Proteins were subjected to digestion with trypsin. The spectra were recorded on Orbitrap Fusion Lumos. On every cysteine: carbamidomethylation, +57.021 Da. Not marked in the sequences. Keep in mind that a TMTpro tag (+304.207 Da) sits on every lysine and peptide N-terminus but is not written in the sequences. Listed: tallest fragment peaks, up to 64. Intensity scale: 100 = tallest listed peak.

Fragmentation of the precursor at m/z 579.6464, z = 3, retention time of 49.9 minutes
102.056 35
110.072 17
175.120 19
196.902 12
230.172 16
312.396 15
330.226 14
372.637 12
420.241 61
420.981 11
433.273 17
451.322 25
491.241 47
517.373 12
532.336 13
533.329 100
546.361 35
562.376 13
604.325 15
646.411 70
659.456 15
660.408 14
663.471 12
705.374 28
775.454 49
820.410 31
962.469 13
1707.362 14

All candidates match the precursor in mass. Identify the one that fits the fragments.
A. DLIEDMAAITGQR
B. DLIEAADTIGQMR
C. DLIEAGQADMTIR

DLIEAADTIGQMR, option B.

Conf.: almost certain, 99%
Assignments:
y1	175.120
y4	491.241
y5	604.325
y6	705.374
y9	962.469
b1	420.241
b2	533.329
b3	646.411
b4	775.454
imm E	102.056